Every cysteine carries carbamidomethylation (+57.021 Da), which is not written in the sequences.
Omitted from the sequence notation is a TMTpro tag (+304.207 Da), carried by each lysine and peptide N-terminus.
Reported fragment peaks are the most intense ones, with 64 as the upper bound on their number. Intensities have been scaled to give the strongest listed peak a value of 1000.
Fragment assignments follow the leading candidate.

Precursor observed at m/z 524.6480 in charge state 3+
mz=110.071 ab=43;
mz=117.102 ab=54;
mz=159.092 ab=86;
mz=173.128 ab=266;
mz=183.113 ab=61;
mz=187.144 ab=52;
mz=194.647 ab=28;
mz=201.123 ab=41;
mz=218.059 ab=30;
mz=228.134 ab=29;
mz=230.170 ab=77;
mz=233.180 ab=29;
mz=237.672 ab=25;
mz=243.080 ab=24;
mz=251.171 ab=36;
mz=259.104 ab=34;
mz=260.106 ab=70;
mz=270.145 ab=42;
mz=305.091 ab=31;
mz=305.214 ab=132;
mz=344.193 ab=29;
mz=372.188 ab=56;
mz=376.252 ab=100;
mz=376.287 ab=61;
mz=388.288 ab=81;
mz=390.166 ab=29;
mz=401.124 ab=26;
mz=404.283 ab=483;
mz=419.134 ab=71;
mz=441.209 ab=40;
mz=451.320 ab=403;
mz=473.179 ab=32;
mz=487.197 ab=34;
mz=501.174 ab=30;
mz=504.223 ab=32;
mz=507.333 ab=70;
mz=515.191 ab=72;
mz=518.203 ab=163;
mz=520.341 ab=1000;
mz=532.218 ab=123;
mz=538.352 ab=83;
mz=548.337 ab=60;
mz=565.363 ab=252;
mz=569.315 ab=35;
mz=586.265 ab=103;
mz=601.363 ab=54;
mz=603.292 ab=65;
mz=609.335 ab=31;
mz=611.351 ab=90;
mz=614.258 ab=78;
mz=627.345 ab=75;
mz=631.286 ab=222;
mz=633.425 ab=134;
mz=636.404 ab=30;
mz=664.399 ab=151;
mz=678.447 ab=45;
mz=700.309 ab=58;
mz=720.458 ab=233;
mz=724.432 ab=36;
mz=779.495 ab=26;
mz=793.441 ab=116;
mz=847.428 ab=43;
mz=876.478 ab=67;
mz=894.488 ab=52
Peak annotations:
* 451.32 = y1
* 565.36 = y2
* 678.45 = y3
* 779.50 = y4
* 404.28 = b1
* 664.40 = b3
* 793.44 = b4
* 894.49 = b5
* 548.34 = y2-NH3
* 876.48 = b5-H2O
* 376.29 = a1
* 636.40 = a3
* 390.17 = PYE internal
* 305.21 = intact tag
Matches:
1. VPYETLNK (prob. 0.99)
Modifications: only the fixed ones
Elemental formula: C60[13C]14H120N12[15N]4O20
Theoretical neutral mass: 1570.9216 Da
Matched intensity: 30%
Bonds covered: 6 of 7
Protein: E3 ubiquitin-protein transferase MAEA (Maea, Q5RKJ1)
Protein positions: 24-31
Residues whose order the peaks leave open: P2-Y3

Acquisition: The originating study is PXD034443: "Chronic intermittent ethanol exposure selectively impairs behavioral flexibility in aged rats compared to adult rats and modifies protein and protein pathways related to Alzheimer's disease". The sample was obtained from Rattus norvegicus. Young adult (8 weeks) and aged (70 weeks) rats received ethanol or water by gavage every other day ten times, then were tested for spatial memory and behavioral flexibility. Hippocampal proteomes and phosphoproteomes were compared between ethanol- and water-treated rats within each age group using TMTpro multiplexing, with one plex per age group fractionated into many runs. Experimental condition: material: hippocampus; time: young adult (8 weeks old at start); tmt mix: ethanol gavage and water gavage rats; fraction: 7. Enzymatic digestion was performed using trypsin. MS/MS acquired on Q Exactive HF.